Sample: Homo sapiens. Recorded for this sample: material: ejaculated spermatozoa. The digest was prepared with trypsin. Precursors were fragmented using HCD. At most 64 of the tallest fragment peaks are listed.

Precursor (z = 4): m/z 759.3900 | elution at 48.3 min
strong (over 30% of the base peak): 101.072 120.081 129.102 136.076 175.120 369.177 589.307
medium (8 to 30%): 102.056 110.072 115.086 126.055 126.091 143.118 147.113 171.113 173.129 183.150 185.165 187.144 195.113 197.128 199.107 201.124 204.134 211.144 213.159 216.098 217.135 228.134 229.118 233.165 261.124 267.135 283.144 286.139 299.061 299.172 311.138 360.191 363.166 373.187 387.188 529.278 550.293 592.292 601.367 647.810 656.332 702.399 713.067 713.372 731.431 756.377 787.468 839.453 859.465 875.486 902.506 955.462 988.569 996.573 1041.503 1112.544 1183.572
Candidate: AVGSPYVVESTGVYLSIQAASDHISAGAQR via the M+1 peak (strong, 90%)
Mods: none
Intensity explained: 37%
Protein: Glyceraldehyde-3-phosphate dehydrogenase, testis-specific (GAPDHS, O14556)
Protein positions: 160-189
Measured neutral mass: 3033.531 Da (M+1 peak)
Order taken from the database: A1-V2, S4-L15, S16-I17, S21-D22, S25-Q29
Peaks accounted for: immonium Y at 136.08 | y1 at 175.12 | immonium Q at 101.07 | y6 at 589.31 | y8 at 839.45 | y7 at 702.40 | b2 at 171.11 | immonium H at 110.07 | a2 at 143.12 | internal-SAG at 216.10 | y15^2 at 756.38 | y13-17^2 at 647.81 | y10 at 1041.50 | y11 at 1112.54 | immonium E at 102.06 | y12^2 at 592.29 | y12 at 1183.57 | b3 at 228.13 | internal-PYV at 360.19 | y13^2 at 656.33